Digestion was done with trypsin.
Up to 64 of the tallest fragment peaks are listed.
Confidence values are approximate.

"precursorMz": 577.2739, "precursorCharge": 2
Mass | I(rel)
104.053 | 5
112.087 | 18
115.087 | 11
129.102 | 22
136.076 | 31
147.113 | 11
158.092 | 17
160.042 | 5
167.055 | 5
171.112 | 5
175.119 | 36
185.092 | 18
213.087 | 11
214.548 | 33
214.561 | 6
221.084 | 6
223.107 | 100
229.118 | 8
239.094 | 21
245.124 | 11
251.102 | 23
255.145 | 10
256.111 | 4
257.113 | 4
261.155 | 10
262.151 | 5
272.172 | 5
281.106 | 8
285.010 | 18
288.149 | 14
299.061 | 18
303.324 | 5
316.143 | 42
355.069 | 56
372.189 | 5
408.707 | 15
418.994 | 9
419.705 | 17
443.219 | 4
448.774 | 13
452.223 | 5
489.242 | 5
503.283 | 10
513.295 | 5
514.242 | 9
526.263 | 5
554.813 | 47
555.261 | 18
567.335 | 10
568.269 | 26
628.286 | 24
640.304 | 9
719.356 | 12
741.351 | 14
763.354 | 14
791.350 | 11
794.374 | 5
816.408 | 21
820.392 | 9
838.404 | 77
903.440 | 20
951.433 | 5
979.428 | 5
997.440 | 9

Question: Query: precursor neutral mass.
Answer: The neutral mass is 1152.533 Da, from (m/z − 1.00728) × 2.

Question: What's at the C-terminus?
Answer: K, that is, lysine.

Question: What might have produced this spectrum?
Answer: SYSPSEIENK
Confidence: 0.99

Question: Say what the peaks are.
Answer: 223.107 a2, 136.076 imm. Y, 568.269 p-18^2+, 251.102 b2, 129.102 y1-18, 816.408 y7, 903.440 y8, 408.707 y7^2+, 719.356 y6, 147.113 y1, 261.155 y2, 503.283 y4, 372.189 y3-18, 452.223 y8^2+, 443.219 y8-18^2+

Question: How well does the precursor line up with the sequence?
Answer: theoretical_mz=577.2722; error=+2.9 ppm.

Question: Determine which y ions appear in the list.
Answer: y1, y2, y4, y6, y7 and y8.